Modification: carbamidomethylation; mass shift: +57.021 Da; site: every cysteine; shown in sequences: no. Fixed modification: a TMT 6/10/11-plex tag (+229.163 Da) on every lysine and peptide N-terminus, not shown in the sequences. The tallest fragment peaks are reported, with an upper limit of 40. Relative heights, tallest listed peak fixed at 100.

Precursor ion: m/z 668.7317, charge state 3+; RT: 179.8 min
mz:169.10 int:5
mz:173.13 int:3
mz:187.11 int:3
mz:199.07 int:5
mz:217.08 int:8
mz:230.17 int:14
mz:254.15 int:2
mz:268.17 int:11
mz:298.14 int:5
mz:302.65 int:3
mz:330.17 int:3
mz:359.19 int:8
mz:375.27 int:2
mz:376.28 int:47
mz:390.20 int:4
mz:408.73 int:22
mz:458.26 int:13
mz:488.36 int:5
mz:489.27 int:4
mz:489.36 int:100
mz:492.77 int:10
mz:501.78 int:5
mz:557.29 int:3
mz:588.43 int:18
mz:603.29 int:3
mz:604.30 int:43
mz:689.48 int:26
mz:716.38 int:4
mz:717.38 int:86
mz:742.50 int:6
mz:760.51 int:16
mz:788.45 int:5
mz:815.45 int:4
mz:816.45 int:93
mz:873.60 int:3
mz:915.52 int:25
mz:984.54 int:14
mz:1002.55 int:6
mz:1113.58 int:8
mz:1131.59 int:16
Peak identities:
mz,ion
376.28,y1 +K
489.36,y2 +I
588.43,y3 +V
689.48,y4 +T
760.51,y5 +A
873.60,y6 +L
390.20,b1 +C
489.27,b2 +V
604.30,b3 +D
717.38,b4 +L
816.45,b5 +V
915.52,b6 +V
1002.55,b7 +S
1131.59,b8 +E
742.50,y5-H2O
984.54,b7-H2O
1113.58,b8-H2O
788.45,a5
169.10,int. VS-H2O
187.11,int. VS
199.07,int. SE-H2O
217.08,int. SE
330.17,int. SEL
230.17,intact tag
Candidate peptides:
* CVDLVVSELATVIK 99%
Mods: only the fixed ones
Formula: C84[13C]8H160N18[15N]2O26S
Error: -0.5 ppm
Matched intensity: 84%
Bond coverage: 13 of 13
Order not shown by the fragments: none

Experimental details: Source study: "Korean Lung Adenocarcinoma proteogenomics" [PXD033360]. This sample is of Homo sapiens origin. Sample conditions: material: lung tissue; clinical group: never-smoker lung adenocarcinoma without EGFR or ALK alteration; extract: tryptic peptides, high-pH reversed-phase fraction, global proteome; fraction: 11. Digestion: trypsin. Recorded with HCD fragmentation (instrument: Q Exactive).